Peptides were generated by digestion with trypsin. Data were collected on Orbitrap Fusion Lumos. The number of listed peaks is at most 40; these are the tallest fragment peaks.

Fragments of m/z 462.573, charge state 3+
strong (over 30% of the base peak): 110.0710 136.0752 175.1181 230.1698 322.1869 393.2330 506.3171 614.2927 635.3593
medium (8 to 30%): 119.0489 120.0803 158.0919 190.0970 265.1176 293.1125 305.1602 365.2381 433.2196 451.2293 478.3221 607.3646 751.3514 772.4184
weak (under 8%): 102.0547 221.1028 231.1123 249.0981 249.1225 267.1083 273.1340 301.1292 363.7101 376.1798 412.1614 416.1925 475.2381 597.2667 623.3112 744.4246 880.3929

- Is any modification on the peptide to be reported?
  Yes, record a TMT 6/10/11-plex tag on the N-terminus.

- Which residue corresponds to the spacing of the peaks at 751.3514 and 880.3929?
  The distance between the peaks is 129.0415, which fits the residue mass of glutamate (E), 129.0426.

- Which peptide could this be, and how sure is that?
  [+229.1629]-YLEHYEFR
Probability: 0.99
Other contenders: n/a

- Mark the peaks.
  110.0710 immonium H | 393.2330 b1 | 635.3593 b3 | 230.1698 cleaved tag | 506.3171 b2 | 322.1869 y2 | 614.2927 y4 | 136.0752 immonium Y | 175.1181 y1 | 365.2381 a1 | 607.3646 a3 | 305.1602 y2-NH3 | 451.2293 y3 | 158.0919 y1-NH3 | 478.3221 a2 | 120.0803 immonium F | 772.4184 b4 | 751.3514 y5 | 433.2196 y3-H2O | 265.1176 YE-CO internal | 293.1125 YE internal | 102.0547 immonium E | 301.1292 HY internal | 249.0981 EH-H2O internal | 273.1340 HY-CO internal | 376.1798 y5²⁺ | 744.4246 a4 | 880.3929 y6 | 267.1083 EH internal | 597.2667 y4-NH3

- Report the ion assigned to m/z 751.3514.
  m/z 751.3514 is due to y5, that is, the last 5 residues (HYEFR), charge 1+.

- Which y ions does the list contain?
  y1, y2, y3, y4, y5 and y6.

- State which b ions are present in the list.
  b1, b2, b3 and b4.